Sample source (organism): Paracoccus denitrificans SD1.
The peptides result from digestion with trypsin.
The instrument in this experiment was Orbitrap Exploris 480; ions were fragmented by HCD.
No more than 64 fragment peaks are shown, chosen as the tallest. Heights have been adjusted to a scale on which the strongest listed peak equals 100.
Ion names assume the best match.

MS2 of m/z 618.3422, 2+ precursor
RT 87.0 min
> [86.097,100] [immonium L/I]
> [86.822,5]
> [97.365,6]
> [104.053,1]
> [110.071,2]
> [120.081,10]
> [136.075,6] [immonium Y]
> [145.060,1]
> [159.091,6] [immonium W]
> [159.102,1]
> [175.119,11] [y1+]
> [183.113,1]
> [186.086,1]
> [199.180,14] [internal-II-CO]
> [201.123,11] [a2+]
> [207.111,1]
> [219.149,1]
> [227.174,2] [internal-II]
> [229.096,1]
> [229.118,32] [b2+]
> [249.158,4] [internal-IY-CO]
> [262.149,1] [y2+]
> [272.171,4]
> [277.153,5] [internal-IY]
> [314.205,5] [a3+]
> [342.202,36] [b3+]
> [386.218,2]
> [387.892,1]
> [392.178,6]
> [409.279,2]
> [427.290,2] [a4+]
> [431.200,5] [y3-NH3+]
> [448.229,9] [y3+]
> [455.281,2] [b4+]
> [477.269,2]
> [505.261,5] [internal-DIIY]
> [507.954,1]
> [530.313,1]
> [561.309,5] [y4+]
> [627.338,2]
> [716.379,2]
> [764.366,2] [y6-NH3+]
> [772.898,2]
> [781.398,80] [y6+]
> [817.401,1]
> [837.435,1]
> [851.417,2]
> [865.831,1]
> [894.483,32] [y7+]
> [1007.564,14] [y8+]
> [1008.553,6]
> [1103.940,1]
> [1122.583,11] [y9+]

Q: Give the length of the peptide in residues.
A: Length: 10 residues.

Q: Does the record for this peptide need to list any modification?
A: None to report.

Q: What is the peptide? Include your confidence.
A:
- IDIIYGIWSR (firm)

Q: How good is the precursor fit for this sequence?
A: Against the calculated m/z of 618.3428, the error is -0.9 ppm.